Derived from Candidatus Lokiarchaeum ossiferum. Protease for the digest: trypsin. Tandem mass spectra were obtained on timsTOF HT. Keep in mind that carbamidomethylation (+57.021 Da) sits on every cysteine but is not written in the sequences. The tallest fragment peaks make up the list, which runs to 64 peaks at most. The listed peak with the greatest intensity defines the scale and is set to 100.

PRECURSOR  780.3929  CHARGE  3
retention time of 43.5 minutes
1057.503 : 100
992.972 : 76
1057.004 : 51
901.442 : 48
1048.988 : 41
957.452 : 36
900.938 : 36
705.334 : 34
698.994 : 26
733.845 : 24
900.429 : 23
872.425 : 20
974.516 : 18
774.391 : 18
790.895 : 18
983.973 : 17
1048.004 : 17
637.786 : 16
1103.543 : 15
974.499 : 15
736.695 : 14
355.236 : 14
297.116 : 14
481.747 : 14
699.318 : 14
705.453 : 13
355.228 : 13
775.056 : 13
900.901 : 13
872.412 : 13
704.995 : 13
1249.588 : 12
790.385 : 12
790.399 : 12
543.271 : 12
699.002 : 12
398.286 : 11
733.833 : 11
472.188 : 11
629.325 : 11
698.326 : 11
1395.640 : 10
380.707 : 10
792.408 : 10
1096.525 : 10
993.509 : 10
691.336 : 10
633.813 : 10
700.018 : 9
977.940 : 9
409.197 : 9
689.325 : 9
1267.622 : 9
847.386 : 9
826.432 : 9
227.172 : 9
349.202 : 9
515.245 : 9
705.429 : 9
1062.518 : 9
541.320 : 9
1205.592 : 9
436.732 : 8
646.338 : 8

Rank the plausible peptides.
ILQANGYIAEYESINDGRQGK
Conf.: confident, 99%

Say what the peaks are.
y7	774.391
y9	974.499
y10	1103.543
y11^2	633.813
y12	1395.640
y12^2	698.326
y13^2	733.845
y14^2	790.385
y16^2	900.429
y17^2	957.452
y18^2	992.972
y19^2	1057.004
b2	227.172
b3	355.236
y10-H2O^2	543.271
y11-NH3	1249.588
y12-H2O^2	689.325
y18-H2O^2	983.973
y19-H2O^2	1048.004
y16^2 isotope	900.938
y16^2 2nd isotope	901.442
y19^2 isotope	1057.503

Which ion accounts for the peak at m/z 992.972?
Peak at m/z 992.972, assigned y18^2: the last 18 residues (ANGYIAEYESINDGRQGK), charge 2+.

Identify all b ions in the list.
b2 and b3.

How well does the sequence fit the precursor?
Calculation gives m/z 780.3924, hence an error of +0.7 ppm.

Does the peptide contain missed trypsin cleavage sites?
1 altogether: after R18.